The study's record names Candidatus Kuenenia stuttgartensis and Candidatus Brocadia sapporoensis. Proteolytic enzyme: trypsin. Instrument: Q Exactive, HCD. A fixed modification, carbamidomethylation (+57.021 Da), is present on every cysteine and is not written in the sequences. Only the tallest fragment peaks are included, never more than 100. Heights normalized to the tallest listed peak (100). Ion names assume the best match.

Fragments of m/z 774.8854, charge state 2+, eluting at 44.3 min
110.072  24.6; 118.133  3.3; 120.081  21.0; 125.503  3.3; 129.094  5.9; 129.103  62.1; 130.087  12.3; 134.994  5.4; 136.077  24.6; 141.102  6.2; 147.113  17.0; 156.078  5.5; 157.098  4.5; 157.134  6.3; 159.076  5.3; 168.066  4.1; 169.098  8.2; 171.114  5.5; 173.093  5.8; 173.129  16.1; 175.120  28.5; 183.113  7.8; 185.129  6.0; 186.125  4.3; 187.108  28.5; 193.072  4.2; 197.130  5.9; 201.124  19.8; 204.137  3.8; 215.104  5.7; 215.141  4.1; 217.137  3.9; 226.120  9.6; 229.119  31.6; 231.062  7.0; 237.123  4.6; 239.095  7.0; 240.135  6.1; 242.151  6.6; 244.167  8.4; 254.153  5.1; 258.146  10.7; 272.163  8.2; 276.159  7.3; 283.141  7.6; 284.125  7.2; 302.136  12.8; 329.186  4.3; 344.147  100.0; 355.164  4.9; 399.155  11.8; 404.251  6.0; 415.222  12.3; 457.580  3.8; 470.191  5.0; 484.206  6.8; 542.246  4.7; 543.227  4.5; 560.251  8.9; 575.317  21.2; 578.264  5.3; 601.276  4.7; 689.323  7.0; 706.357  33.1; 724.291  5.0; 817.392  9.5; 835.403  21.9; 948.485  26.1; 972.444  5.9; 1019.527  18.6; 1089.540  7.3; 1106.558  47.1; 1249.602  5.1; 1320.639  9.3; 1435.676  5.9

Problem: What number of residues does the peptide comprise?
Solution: Its length is 14 residues.

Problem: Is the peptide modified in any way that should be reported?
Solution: No, there is none to report.

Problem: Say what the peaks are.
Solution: 129.103 (y1-H2O); 130.087 (y1-NH3); 147.113 (y1); 157.134 (internal-AL-CO); 159.076 (internal-SA); 169.098 (internal-VS-H2O); 185.129 (internal-AL); 187.108 (internal-VS); 201.124 (a2); 215.104 (internal-DV); 229.119 (b2); 231.062 (internal-DD); 254.153 (internal-SAL-H2O); 258.146 (y2-H2O); 272.163 (internal-SAL); 276.159 (y2); 284.125 (internal-DVS-H2O); 302.136 (internal-DVS); 344.147 (b3); 404.251 (y3); 575.317 (y5); 706.357 (y6); 817.392 (y7-H2O); 835.403 (y7); 948.485 (y8); 1019.527 (y9); 1106.558 (y10); 1320.639 (y12); 1435.676 (y13)

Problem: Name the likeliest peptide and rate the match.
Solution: IDDVSALEMGNKEK 99%

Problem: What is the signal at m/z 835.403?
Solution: The identity of the m/z 835.403 peak is y7: the last 7 residues (EMGNKEK), charge 1+.

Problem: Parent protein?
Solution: Flagellar assembly factor FliW (fliW, Q1Q2S4, Kuenenia stuttgartiensis), residues 82 to 95.

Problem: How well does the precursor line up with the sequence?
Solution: The theoretical value, m/z 774.8823, yields a relative error of +4.0 ppm.